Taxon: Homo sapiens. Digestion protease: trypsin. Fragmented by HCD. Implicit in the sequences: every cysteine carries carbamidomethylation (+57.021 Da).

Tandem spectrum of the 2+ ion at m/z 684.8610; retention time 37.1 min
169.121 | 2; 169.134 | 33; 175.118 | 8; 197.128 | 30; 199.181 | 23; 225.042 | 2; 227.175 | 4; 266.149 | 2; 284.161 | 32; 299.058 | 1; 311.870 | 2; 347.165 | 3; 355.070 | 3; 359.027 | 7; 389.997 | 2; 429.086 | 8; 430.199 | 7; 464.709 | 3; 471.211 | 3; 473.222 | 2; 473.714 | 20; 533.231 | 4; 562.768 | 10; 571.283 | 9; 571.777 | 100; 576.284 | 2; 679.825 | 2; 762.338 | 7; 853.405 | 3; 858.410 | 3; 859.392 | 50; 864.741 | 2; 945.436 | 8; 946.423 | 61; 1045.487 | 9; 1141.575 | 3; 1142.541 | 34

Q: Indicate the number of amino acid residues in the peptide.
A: It contains 13 residues.

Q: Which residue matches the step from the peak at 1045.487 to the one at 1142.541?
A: With a residue mass of 97.053, proline (P) matches the gap of 97.054.

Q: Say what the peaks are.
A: 169.134 is int. PV-CO, 175.118 is y1+, 197.128 is int. PV, 199.181 is a2+, 227.175 is b2+, 266.149 is int. PVS-H2O, 284.161 is int. PVS, 347.165 is y3+, 430.199 is y8++, 464.709 is y9-H2O++, 473.714 is y9++, 533.231 is y5+, 562.768 is y11-H2O++, 571.777 is y11++, 762.338 is y7+, 859.392 is y8+, 946.423 is y9+, 1045.487 is y10+, 1142.541 is y11+

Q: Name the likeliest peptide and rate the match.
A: LIPVSPTQGQ[Deamidated]GDR
Confidence: probable
Competing matches: none found

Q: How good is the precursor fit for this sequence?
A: The calculated m/z comes out at 684.8595, for an error of +2.2 ppm.

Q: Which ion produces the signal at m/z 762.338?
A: Peak at m/z 762.338, assigned y7+: the last 7 residues (TQGQGDR), charge 1+.

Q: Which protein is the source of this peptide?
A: Ubiquinol-cytochrome c reductase complex assembly factor 1 (UQCC1, Q9NVA1), residues 24 to 36.

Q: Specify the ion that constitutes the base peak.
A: Peak at m/z 571.777, assigned y11++: the last 11 residues (PVSPTQGQGDR), charge 2+.